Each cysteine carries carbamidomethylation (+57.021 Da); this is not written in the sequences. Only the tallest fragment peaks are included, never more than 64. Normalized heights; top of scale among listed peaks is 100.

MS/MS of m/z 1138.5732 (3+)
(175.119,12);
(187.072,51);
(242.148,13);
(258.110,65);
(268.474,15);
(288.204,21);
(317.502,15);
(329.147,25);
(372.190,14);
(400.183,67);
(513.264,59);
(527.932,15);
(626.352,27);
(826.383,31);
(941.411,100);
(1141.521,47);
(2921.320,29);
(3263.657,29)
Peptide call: DAAAALLTLDTILQNGVSTEQFTVDCTNYLR
Assignment confidence: 90%
Modifications: only the fixed ones
Precursor error: +4.6 ppm
Intensity explained: 84%
Backbone bonds with an ion: 11 of 30
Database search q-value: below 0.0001
Stretches of unproven order: D1-A2, T8-F22, T23-V24, C26-Y29
Annotation: 175.119: y1, 288.204: y2, 826.383: y6, 941.411: y7, 1141.521: y9, 187.072: b2, 258.110: b3, 329.147: b4, 400.183: b5, 513.264: b6, 626.352: b7, 372.190: a5, 242.148: internal LQ

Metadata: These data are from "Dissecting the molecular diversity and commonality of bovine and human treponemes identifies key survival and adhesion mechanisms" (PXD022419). Sample conditions: material: cell pellet. Enzyme used for proteolysis: trypsin. Note that the instrument was Q Exactive.